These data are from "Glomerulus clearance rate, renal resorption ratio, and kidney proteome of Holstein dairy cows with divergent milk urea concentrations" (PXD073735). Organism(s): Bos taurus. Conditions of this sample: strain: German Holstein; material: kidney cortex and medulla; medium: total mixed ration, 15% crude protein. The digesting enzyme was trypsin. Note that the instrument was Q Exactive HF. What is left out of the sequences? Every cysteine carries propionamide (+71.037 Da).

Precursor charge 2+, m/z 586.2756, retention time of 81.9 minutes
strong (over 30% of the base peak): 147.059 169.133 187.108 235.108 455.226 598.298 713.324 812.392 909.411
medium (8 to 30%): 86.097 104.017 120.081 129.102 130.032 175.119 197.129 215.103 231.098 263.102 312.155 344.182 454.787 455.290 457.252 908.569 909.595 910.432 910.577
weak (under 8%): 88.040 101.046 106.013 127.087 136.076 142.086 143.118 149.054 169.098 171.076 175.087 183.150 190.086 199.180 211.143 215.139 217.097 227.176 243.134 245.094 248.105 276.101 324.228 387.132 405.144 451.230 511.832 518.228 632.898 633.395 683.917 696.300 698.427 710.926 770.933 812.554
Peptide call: DFPVDFFER
P(correct): 0.99
Elemental formula: C56H74N12O16
Calculated mass: 1170.5346 Da
Mass error: +1.8 ppm
Bond coverage: 6 of 8
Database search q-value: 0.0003
Protein: Biphenyl hydrolase like (BPHL, F1MFG7)
Location: 120-128
Protein's organism: Bos taurus
Neutral mass: 1170.537 Da
Order not fixed by the main ion series: D1-F2, F7-E8
Peak annotations: {"88.040": "a1", "120.081": "F immonium", "175.119": "y1", "235.108": "a2", "245.094": "b2-H2O", "263.102": "b2", "312.155": "int PVD", "451.230": "y3", "455.226": "y7++", "598.298": "y4", "696.300": "y5-NH3", "713.324": "y5", "812.392": "y6"}